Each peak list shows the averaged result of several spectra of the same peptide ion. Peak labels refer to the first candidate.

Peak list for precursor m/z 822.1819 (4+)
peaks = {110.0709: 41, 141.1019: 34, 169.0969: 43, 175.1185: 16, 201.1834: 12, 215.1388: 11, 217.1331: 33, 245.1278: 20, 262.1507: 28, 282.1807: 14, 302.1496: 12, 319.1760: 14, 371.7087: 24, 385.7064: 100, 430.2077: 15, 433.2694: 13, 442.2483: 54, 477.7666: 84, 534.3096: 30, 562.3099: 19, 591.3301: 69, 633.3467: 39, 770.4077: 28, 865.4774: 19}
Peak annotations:
y1: 175.1185
y2: 262.1507
y7: 865.4774
b1: 433.2694
b2: 562.3099
b3: 633.3467
b4: 770.4077
b4²⁺: 385.7064
b5²⁺: 442.2483
b6²⁺: 477.7666
b7²⁺: 534.3096
b8²⁺: 591.3301
internal-PA-CO: 141.1019
internal-PA: 169.0969
internal-LT: 215.1388
internal-PF-CO: 217.1331
internal-PF: 245.1278
internal-IPA: 282.1807
internal-PFG: 302.1496
internal-PFGQ: 430.2077
imm. H: 110.0709
Ranked matches: {"(itraq8)-QEAHLALNPFGQIPALEDGDLTLFESR": "probable"}
Elemental formula: C140[13C]7H229N38[15N]O46 | Matched intensity: 94%

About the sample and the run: Sample origin: Arabidopsis thaliana. Fragmentation mode: HCD.